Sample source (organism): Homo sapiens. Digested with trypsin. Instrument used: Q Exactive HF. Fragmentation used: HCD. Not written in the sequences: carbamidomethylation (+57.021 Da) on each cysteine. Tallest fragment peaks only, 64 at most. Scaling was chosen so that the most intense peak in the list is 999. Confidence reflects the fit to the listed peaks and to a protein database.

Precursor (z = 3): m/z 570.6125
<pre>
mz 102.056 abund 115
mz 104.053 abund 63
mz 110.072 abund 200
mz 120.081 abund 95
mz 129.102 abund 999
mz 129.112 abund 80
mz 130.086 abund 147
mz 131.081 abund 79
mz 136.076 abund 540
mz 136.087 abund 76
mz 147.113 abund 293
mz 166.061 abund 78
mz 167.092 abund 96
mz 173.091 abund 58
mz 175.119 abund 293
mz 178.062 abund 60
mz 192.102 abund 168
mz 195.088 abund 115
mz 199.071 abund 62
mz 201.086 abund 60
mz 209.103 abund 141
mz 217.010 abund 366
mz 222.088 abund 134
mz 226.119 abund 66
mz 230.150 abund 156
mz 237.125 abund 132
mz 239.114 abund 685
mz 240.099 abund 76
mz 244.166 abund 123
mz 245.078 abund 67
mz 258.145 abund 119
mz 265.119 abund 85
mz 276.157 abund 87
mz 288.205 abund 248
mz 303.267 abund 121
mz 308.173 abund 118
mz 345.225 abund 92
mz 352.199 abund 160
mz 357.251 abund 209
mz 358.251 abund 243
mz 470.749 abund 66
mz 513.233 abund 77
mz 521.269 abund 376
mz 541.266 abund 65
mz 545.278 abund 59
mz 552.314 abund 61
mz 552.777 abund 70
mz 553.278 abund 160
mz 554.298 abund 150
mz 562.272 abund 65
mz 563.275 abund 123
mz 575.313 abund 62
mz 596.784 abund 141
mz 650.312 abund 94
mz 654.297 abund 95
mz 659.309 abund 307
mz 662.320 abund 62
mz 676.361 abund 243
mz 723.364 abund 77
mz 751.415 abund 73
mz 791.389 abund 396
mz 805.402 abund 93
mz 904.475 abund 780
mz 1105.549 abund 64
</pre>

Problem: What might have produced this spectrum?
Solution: YTKPN[+0.9840]GDKELSEAEK - 98%

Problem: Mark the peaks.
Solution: {"129.102": "y1-H2O", "136.076": "Imm-Y", "659.309": "y12++", "147.113": "y1", "676.361": "y6", "553.278": "y10++", "130.086": "y1-NH3", "237.125": "a2", "563.275": "y5", "258.145": "y2-H2O", "102.056": "Imm-E", "650.312": "y12-H2O++", "805.402": "y7", "276.157": "y2", "265.119": "b2", "513.233": "PN[+0.9840]GDK internal", "723.364": "y13++", "1105.549": "y10", "662.320": "b6"}

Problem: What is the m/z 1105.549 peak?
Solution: Identity of m/z 1105.549: y10 - the last 10 residues (GDKELSEAEK), charge 1+.

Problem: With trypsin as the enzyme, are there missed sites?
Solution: 1, located after K8.

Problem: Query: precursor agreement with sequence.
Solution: The calculated value is m/z 570.6125, and the resulting error is +0.1 ppm.

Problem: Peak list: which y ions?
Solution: y1, y2, y5, y6, y7, y10, y12 and y13.